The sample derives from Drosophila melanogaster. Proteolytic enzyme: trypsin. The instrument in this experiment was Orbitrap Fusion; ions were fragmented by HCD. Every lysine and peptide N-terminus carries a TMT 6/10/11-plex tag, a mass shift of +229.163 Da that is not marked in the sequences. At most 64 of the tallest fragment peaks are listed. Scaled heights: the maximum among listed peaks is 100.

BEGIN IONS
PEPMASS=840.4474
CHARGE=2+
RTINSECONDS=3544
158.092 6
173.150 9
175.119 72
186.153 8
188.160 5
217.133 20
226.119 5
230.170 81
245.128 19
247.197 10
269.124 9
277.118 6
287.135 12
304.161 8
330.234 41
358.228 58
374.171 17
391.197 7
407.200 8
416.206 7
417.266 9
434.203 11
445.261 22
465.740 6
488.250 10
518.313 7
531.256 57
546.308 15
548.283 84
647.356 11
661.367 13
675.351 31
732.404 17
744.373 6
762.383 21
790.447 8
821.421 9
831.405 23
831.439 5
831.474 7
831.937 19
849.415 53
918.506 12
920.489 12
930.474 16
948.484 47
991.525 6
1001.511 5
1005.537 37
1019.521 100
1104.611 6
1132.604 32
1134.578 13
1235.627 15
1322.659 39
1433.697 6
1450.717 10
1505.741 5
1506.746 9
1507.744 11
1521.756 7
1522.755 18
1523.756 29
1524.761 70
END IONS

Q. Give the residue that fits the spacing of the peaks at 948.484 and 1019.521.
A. Difference 71.037, in line with alanine (A) (residue mass 71.037).

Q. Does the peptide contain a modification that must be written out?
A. No, none.

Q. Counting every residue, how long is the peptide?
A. 13 amino acid residues.

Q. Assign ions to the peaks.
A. 175.119 y1; 304.161 y2; 548.283 y4; 661.367 y5; 732.404 y6; 831.474 y7; 918.506 y8; 1005.537 y9; 1134.578 y10; 1235.627 y11; 1322.659 y12; 358.228 b1; 445.261 b2; 546.308 b3; 675.351 b4; 762.383 b5; 849.415 b6; 948.484 b7; 1019.521 b8; 1132.604 b9; 158.092 y1-NH3; 287.135 y2-NH3; 434.203 y3-NH3; 531.256 y4-NH3; 744.373 b5-H2O; 831.405 b6-H2O; 930.474 b7-H2O; 1001.511 b8-H2O; 330.234 a1; 417.266 a2; 518.313 a3; 647.356 a4; 821.421 a6; 920.489 a7; 991.525 a8; 1104.611 a9; 831.439 p-H2O(2+); 831.937 p-NH3(2+); 217.133 internal PF-CO; 245.128 internal PF; 277.118 internal FE; 374.171 internal PFE; 230.170 cleaved tag

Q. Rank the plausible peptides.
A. QSTESSVAIPFER
Assignment confidence: secure
Alternative assignments: n/a